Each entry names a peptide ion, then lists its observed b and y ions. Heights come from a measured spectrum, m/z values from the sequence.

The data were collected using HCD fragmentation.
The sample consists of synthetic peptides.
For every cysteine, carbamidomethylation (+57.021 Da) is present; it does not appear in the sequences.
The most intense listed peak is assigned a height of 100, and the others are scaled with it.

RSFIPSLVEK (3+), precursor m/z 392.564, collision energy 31
147.113:16 (y1)
244.140:11 (b2)
276.155:12 (y2)
336.700:18 (y6^2)
375.224:12 (y3)
391.209:100 (b3)
488.308:7 (y4)
504.293:29 (b4)
575.340:20 (y5)
672.393:33 (y6)
688.378:2 (b6)

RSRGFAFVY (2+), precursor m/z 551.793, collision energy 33
182.081:91 (y1)
229.135:4 (b4^2)
281.150:26 (y2)
302.669:5 (b5^2)
338.188:17 (b6^2)
400.242:6 (b3)
411.722:100 (b7^2)
461.256:100 (b8^2)
675.369:4 (b6)
822.437:23 (b7)
921.505:15 (b8)
946.478:8 (y8)

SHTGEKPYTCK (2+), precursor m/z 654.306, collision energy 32
147.113:6 (y1)
225.098:100 (b2)
307.143:17 (y2)
326.146:20 (b3)
383.167:2 (b4)
408.191:11 (y3)
501.238:1 (b9^2)
512.210:8 (b5)
542.261:7 (y9^2)
571.254:3 (y4)
581.253:5 (b10^2)
610.790:12 (y10^2)
640.305:7 (b6)
668.307:45 (y5)
796.402:11 (y6)
900.421:4 (b8)
925.445:3 (y7)
982.466:31 (y8)
1001.469:4 (b9)
1083.514:54 (y9)
1161.499:2 (b10)

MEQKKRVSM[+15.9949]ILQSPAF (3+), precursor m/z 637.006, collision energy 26
166.086:77 (y1)
237.123:5 (y2)
334.176:35 (y3)
421.208:9 (y4)
624.334:6 (b10^2)
680.876:16 (b11^2)
744.905:34 (b12^2)
788.421:100 (b13^2)
872.466:89 (b15^2)

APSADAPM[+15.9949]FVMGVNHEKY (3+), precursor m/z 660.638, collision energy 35
169.097:43 (b2)
182.081:21 (y1)
256.129:28 (b3)
288.642:3 (y4^2)
310.176:33 (y2)
327.166:7 (b4)
345.664:4 (y5^2)
395.198:20 (y6^2)
423.709:8 (y7^2)
439.219:16 (y3)
442.193:58 (b5)
489.229:13 (y8^2)
513.230:97 (b6)
538.763:4 (y9^2)
576.278:34 (y4)
610.283:11 (b7)
612.298:6 (y10^2)
685.815:4 (y11^2)
690.321:32 (y5)
734.342:33 (y12^2)
757.319:67 (b8)
769.860:5 (y13^2)
789.389:8 (y6)
827.374:2 (y14^2)
846.410:72 (y7)
862.892:2 (y15^2)
904.387:27 (b9)
906.408:7 (y16^2)
977.451:100 (y8)
1003.455:4 (b10)
1076.519:25 (y9)
1223.588:23 (y10)
1370.623:3 (y11)
1467.676:6 (y12)

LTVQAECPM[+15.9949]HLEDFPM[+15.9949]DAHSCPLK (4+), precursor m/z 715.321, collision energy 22
147.113:5 (y1)
215.139:36 (b2)
442.266:14 (b4)
513.303:6 (b5)
586.265:5 (y10^2)
592.265:4 (b10^2)
659.800:14 (y11^2)
686.302:26 (y17^3)
739.646:27 (y18^3)
782.660:43 (y19^3)
806.339:100 (y20^3)
849.025:72 (y21^3)
882.048:87 (y22^3)
915.731:18 (y23^3)

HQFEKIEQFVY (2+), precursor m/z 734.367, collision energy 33
182.081:22 (y1)
266.125:100 (b2)
281.150:21 (y2)
335.669:5 (b5^2)
392.211:6 (b6^2)
413.193:24 (b3)
456.732:9 (b7^2)
520.762:27 (b8^2)
542.236:64 (b4)
594.296:43 (b9^2)
643.830:18 (b10^2)
670.331:35 (b5)
783.415:20 (b6)
912.457:25 (b7)
926.498:5 (y7)
1040.516:18 (b8)
1187.584:9 (b9)
1202.609:7 (y9)

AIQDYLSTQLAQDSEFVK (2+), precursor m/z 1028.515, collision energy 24
147.113:19 (y1)
185.128:13 (b2)
246.181:13 (y2)
313.187:21 (b3)
393.250:18 (y3)
428.214:34 (b4)
522.292:8 (y4)
591.277:59 (b5)
609.324:18 (y5)
704.361:48 (b6)
724.351:28 (y6)
791.393:17 (b7)
814.912:2 (y14^2)
852.410:34 (y7)
892.441:8 (b8)
923.447:78 (y8)
936.455:12 (y16^2)
992.997:1 (y17^2)
1020.500:26 (b9)
1036.531:51 (y9)
1133.584:19 (b10)
1164.589:30 (y10)
1204.621:8 (b11)
1265.637:40 (y11)
1332.679:3 (b12)
1352.669:100 (y12)
1447.706:4 (b13)
1465.753:40 (y13)
1534.738:1 (b14)
1628.817:9 (y14)
1663.781:1 (b15)
1743.844:14 (y15)
1810.849:1 (b16)
1871.902:2 (y16)
1909.918:2 (b17)

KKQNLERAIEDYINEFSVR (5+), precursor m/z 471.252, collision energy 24
129.102:2 (b2^2)
175.119:9 (y1)
181.113:3 (y3^2)
254.648:7 (y4^2)
274.187:12 (y2)
306.695:1 (b5^2)
319.169:1 (y5^2)
361.219:100 (y3)
361.221:100 (b9^3)
376.190:3 (y6^2)
404.235:1 (b10^3)
442.577:23 (b11^3)
496.932:21 (b12^3)
508.288:45 (y4)
534.626:5 (b13^3)
541.327:1 (b9^2)
572.641:11 (b14^3)
605.849:3 (b10^2)
615.655:7 (b15^3)
637.330:13 (y5)
663.362:66 (b11^2)
744.894:76 (b12^2)
751.373:9 (y6)
801.436:22 (b13^2)
858.457:10 (b14^2)
922.979:1 (b15^2)

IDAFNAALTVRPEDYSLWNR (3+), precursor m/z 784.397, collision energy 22
229.118:38 (b2)
300.155:45 (b3)
447.224:10 (b4)
586.825:19 (b11^2)
590.275:18 (y9^2)
668.326:34 (y10^2)
699.872:54 (b13^2)
717.860:22 (y11^2)
768.384:60 (y12^2)
824.926:57 (y13^2)
860.444:100 (y14^2)
895.963:59 (y15^2)
952.984:97 (y16^2)
1026.519:55 (y17^2)
1062.037:58 (y18^2)

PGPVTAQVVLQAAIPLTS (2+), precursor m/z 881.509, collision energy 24
207.098:4 (y2)
320.182:1 (y3)
351.203:1 (b4)
417.234:100 (y4)
452.250:1 (b5)
523.287:1 (b6)
530.318:4 (y5)
601.356:1 (y6)
651.346:1 (b7)
672.393:2 (y7)
750.414:3 (b8)
800.451:2 (y8)
849.483:5 (b9)
913.535:2 (y9)
962.567:4 (b10)
1012.604:1 (y10)
1090.625:4 (b11)
1161.663:4 (b12)
1232.700:11 (b13)
1345.784:50 (b14)
1555.921:1 (b16)

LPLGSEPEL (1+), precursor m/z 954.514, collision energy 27
211.144:6 (b2)
261.145:2 (y2)
324.228:3 (b3)
358.197:41 (y3)
381.250:8 (b4)
468.282:8 (b5)
487.240:6 (y4)
597.324:100 (b6)
631.293:6 (y6)
694.377:4 (b7)
744.377:5 (y7)
823.420:20 (b8)
841.430:27 (y8)

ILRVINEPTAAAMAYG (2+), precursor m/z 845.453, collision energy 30
239.103:42 (y2)
310.140:11 (y3)
383.277:7 (b3)
441.180:3 (y4)
482.345:3 (b4)
518.811:15 (b9^2)
554.330:43 (b10^2)
589.848:100 (b11^2)
595.429:10 (b5)
625.367:60 (b12^2)
690.887:7 (b13^2)
709.472:8 (b6)
726.406:8 (b14^2)
838.515:39 (b7)
852.392:2 (y9)
1036.615:7 (b9)
1107.652:13 (b10)
1178.689:18 (b11)
1249.726:44 (b12)
1380.767:21 (b13)
1451.804:23 (b14)

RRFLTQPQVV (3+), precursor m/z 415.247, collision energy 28
118.086:23 (y1)
217.155:5 (y2)
337.708:3 (b5^2)
401.738:51 (b6^2)
442.266:1 (y4)
450.264:9 (b7^2)
514.293:100 (b8^2)
563.828:24 (b9^2)
802.468:1 (b6)
1027.580:2 (b8)